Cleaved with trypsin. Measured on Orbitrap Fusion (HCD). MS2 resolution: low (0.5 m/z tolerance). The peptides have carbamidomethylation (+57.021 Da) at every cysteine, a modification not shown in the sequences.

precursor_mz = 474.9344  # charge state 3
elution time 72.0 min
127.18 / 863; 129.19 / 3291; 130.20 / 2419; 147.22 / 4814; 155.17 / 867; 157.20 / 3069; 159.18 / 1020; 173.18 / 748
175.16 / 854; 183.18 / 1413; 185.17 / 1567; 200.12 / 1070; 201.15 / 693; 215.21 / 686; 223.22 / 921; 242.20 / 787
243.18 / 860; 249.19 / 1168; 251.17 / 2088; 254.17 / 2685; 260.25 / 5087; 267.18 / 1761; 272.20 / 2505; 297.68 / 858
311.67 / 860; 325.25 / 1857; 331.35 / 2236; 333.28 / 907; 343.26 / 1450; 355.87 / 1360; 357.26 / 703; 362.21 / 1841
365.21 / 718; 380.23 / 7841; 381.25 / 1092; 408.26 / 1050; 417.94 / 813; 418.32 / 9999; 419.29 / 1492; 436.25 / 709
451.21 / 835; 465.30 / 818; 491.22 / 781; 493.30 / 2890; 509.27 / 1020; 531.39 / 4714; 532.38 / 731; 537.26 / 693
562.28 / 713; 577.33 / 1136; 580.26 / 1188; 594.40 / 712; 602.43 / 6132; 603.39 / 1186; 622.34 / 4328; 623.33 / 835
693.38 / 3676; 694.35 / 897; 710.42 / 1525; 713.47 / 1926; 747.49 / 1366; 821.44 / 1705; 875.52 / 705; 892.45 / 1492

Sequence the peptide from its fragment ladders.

The 3+ precursor ion, m/z 474.9344, has neutral mass 1421.781 Da.

y ladder from the C-terminus, baseline water + proton = 19.018:
y1 147.22: +128.20 = K/Q
y2 260.25: +113.03 = L/I
y3 331.35: +71.10 = A
y4 418.32: +86.97 = S
y5 531.39: +113.07 = L/I
y6 602.43: +71.04 = A
From the last y ion to the whole peptide (MH+): 820.36 = an unread stretch

Reading from the N-terminal end, the b series starts at a proton (1.007):
b2 243.18: +242.17 = perhaps E + L/I, or K/Q + N (order unknown)
b3 380.23: +137.05 = H
b4 493.30: +113.07 = L/I
b5 622.34: +129.04 = E
b6 693.38: +71.04 = A
b7 821.44: +128.06 = K/Q
b8 892.45: +71.01 = A

Reading, N- to C-terminus: (242.17 Da)HLEA(K/Q)ALSAL(K/Q) (unresolved stretches are given as masses). Each L may be isoleucine.

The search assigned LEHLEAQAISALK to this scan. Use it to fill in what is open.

LE weighs 242.127, for the gap of 242.17.
The peptide's calculated mass is 1421.788 Da.

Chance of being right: 99%
Labelled peaks: y1 147.22, y2 260.25, y3 331.35, y4 418.32, y5 531.39, y6 602.43, b2 243.18, b3 380.23, b4 493.30, b5 622.34, b5++ 311.67, b6 693.38, b7 821.44, b8 892.45, y1-H2O 129.19, y2-H2O 242.20, y7-NH3 713.47, b3-H2O 362.21, b8-NH3 875.52, a2 215.21, a4 465.30, a5 594.40, b3 isotope 381.25, y4 isotope 419.29, y5 isotope 532.38, y6 isotope 603.39, b5 isotope 623.33, b6 isotope 694.35